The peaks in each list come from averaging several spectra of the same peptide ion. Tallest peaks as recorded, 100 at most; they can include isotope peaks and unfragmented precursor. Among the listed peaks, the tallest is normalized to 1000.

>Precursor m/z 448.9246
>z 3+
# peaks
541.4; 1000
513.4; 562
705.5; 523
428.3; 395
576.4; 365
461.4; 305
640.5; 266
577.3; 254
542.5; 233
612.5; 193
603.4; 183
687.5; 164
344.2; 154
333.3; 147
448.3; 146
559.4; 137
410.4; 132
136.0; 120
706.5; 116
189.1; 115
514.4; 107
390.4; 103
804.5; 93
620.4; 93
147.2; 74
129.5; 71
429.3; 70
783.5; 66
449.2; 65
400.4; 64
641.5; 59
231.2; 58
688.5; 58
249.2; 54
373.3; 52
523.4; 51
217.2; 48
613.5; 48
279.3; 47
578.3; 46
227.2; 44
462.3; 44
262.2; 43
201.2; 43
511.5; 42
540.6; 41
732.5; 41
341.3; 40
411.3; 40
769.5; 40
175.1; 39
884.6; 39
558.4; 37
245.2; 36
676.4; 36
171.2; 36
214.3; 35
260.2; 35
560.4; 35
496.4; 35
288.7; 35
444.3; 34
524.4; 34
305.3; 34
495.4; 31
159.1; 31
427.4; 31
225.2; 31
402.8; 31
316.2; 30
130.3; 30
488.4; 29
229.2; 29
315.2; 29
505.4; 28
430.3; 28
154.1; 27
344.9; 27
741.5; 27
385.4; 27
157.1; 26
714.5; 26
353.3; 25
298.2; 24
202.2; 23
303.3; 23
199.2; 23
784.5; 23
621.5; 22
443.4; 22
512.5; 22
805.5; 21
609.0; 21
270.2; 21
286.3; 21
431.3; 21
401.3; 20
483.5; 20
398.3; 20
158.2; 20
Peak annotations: b2^2 136.0 | y1 147.2 | b2 270.2 | y2 303.3 | b3 341.3 | y3 390.4 | b4-H2O 410.4 | b4 428.3 | b4 iso1 429.3 | y4 461.4 | y4 iso1 462.3 | b5-H2O 523.4 | b5 541.4 | b5 iso1 542.5 | y5-H2O 558.4 | y5-NH3 559.4 | y5-NH3 iso1 560.4 | y5 576.4 | b6 640.5 | b6 iso1 641.5 | y6-H2O 687.5 | y6 705.5 | y6 iso1 706.5 | b7 769.5 | y7 804.5 | y7 iso1 805.5 | b8 884.6
Proposed sequence: RLASLVEDASRK (prob. 0.99)
Modifications: none; Chemical formula: C56H101N19O19; Matched intensity: 52%; Stretches of unproven order: R1-L2

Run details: The biological material was derived from Zea mays. Peptides were fragmented with HCD. Fragments were measured at unit resolution, so match them within 0.5 m/z.